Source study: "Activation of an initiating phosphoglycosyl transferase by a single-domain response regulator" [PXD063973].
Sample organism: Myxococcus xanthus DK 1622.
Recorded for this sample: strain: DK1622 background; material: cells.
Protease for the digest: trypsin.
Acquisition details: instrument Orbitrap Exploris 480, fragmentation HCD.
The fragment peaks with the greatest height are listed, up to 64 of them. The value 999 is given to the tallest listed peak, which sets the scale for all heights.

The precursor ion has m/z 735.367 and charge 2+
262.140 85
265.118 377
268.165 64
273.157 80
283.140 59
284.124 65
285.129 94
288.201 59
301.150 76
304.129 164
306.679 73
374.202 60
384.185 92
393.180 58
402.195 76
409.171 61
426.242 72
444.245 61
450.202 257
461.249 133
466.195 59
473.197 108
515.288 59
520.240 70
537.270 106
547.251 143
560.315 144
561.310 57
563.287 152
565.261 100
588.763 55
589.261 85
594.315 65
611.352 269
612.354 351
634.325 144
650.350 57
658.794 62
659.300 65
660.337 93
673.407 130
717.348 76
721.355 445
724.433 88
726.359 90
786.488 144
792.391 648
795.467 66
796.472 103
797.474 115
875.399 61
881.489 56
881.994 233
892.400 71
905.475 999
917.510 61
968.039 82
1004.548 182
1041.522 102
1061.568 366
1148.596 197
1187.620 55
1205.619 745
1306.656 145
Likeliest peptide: YTGSGVLASALGMDK (high)
Modifications: none | Formula: C63H104N16O22S | Bond coverage: 13 of 14 | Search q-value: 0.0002 | Residues the ladder does not order: D14-K15
Fragment ions:
262.140 85 y2
265.118 377 b2
268.165 64 unassigned
273.157 80 unassigned
283.140 59 unassigned
284.124 65 unassigned
285.129 94 unassigned
288.201 59 unassigned
301.150 76 internal-GSGV
304.129 164 b3-H2O
306.679 73 unassigned
374.202 60 unassigned
384.185 92 unassigned
393.180 58 y3
402.195 76 unassigned
409.171 61 b4
426.242 72 unassigned
444.245 61 unassigned
450.202 257 y4
461.249 133 unassigned
466.195 59 b5
473.197 108 unassigned
515.288 59 unassigned
520.240 70 unassigned
537.270 106 a6
547.251 143 b6-H2O
560.315 144 unassigned
561.310 57 unassigned
563.287 152 y5
565.261 100 b6
588.763 55 unassigned
589.261 85 unassigned
594.315 65 unassigned
611.352 269 unassigned
612.354 351 unassigned
634.325 144 y6
650.350 57 unassigned
658.794 62 unassigned
659.300 65 unassigned
660.337 93 b7-H2O
673.407 130 unassigned
717.348 76 unassigned
721.355 445 y7
724.433 88 unassigned
726.359 90 precursor-H2O++
786.488 144 unassigned
792.391 648 y8
795.467 66 unassigned
796.472 103 unassigned
797.474 115 unassigned
875.399 61 unassigned
881.489 56 unassigned
881.994 233 unassigned
892.400 71 unassigned
905.475 999 y9
917.510 61 unassigned
968.039 82 unassigned
1004.548 182 y10
1041.522 102 unassigned
1061.568 366 y11
1148.596 197 y12
1187.620 55 y13-H2O
1205.619 745 y13
1306.656 145 y14